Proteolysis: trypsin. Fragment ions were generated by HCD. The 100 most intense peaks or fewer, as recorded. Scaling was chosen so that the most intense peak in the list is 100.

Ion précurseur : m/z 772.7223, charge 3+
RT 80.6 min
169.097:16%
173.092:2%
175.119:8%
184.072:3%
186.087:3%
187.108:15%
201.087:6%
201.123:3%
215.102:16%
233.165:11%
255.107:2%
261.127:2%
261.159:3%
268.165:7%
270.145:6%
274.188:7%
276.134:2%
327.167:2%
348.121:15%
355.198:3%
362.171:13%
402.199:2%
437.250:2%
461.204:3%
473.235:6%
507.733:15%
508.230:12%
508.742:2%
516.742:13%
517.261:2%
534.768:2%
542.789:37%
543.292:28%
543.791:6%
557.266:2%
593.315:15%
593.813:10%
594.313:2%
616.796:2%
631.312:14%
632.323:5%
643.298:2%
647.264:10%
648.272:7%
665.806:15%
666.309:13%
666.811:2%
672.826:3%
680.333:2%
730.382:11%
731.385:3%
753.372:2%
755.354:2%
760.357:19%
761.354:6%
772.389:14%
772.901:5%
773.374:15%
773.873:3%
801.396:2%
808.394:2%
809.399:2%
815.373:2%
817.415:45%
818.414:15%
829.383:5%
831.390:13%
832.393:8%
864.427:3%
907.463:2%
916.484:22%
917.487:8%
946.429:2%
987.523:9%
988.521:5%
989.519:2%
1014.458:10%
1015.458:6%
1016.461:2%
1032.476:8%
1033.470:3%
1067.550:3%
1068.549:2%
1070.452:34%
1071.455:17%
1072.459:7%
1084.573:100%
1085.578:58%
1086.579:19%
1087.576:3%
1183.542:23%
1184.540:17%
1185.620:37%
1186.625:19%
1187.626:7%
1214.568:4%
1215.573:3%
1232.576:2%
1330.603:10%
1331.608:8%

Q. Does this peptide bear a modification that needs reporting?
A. Yes. Modification(s): oxidation on M3.

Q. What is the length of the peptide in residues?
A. 22 amino acid residues.

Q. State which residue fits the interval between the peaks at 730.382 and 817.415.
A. Subtraction gives 87.033, which matches the residue mass of serine (S) (87.032).

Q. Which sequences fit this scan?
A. AEM[Oxidation]IDALANSVTPAVSVNNEVR 0.99

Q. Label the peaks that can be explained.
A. 169.097 = int PA | 173.092 = a(2) | 175.119 = y(1) | 186.087 = int AN | 187.108 = int SV | 201.087 = b(2) | 201.123 = int VT | 261.127 = int M[Oxidation]I | 268.165 = int PAV | 270.145 = int TPA | 274.188 = y(2) | 348.121 = b(3) | 355.198 = int PAVS | 402.199 = int NSVT | 461.204 = b(4) | 542.789 = y(10)(2+) | 543.292 = y(10)(2+) 13C | 543.791 = y(10)(2+) 13C2 | 593.315 = y(11)(2+) | 593.813 = y(11)(2+) 13C | 594.313 = y(11)(2+) 13C2 | 631.312 = y(5) | 647.264 = b(6) | 648.272 = b(6) 13C | 730.382 = y(6) | 731.385 = y(6) 13C | 760.357 = b(7) | 761.354 = b(7) 13C | 817.415 = y(7) | 818.414 = y(7) 13C | 831.390 = b(8) | 832.393 = b(8) 13C | 916.484 = y(8) | 917.487 = y(8) 13C | 987.523 = y(9) | 988.521 = y(9) 13C | 989.519 = y(9) 13C2 | 1014.458 = b(10)-H2O | 1015.458 = b(10)-H2O 13C | 1016.461 = b(10)-H2O 13C2 | 1032.476 = b(10) | 1033.470 = b(10) 13C | 1067.550 = y(10)-NH3 | 1068.549 = y(10)-NH3 13C | 1084.573 = y(10) | 1085.578 = y(10) 13C | 1086.579 = y(10) 13C2 | 1087.576 = y(10) 13C3 | 1185.620 = y(11) | 1186.625 = y(11) 13C | 1187.626 = y(11) 13C2 | 1214.568 = b(12)-H2O | 1215.573 = b(12)-H2O 13C | 1232.576 = b(12)

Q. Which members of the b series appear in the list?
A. b2, b3, b4, b6, b7, b8, b10 and b12.

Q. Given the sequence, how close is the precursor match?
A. Computed m/z 772.7215, giving +1.0 ppm error.